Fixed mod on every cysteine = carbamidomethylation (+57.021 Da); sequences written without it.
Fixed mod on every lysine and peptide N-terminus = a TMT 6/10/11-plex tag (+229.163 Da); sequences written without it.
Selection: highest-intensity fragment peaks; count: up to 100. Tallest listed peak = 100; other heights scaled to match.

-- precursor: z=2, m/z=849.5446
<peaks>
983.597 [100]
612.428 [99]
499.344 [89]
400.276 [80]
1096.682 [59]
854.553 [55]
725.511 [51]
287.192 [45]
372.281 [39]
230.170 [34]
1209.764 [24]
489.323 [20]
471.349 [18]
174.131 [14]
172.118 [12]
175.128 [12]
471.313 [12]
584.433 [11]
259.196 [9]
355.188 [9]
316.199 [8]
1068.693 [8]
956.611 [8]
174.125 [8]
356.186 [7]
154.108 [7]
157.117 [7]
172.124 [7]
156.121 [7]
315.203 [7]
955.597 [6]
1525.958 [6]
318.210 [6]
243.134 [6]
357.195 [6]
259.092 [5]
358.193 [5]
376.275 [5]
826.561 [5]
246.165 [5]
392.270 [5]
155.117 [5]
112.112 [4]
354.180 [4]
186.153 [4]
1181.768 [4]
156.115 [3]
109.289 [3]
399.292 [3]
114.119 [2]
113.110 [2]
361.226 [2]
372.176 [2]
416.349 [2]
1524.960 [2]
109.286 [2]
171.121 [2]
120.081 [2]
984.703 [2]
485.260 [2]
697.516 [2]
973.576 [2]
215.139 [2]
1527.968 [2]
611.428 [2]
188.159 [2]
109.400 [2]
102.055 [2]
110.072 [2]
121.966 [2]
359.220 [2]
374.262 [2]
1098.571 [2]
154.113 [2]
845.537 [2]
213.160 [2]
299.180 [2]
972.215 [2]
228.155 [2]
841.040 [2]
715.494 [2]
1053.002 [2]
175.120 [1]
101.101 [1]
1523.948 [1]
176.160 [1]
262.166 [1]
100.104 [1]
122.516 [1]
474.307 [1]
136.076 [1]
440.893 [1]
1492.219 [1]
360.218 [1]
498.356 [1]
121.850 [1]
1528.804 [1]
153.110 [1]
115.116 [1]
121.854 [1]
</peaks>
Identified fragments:
376.275 y1
489.323 y2
715.494 y4
973.576 y6
287.192 b1
400.276 b2
499.344 b3
612.428 b4
725.511 b5
854.553 b6
983.597 b7
1096.682 b8
1209.764 b9
471.313 y2-H2O
259.196 a1
372.281 a2
471.349 a3
584.433 a4
697.516 a5
826.561 a6
955.597 a7
1068.693 a8
1181.768 a9
213.160 int IV
215.139 int LE-CO
243.134 int LE
259.092 int EE
372.176 int LEE
485.260 int LLEE
102.055 immonium E
230.170 whole tag
Proposed sequence: GIVLLEELLP(+15.99)K - fairly high
Modified residues: oxidation on P10 | Monoisotopic mass: 1697.0745 Da | Matched intensity: 77% | Bond coverage: 10 of 10 | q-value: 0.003 | Species: Mus musculus | Order taken from the database: none

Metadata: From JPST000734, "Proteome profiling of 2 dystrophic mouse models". The analysed material came from Mus musculus. The sample: strain: C57BL/6 background; material: tibialis anterior muscle; health: mixed: healthy and Duchenne muscular dystrophy models; multiplexed genotypes: wild type, mdx, mdx52 (3 mice each); fraction: IEF fraction 55. The enzyme used for digestion was trypsin. The fragmentation method was HCD, and the measurements were made on Q Exactive.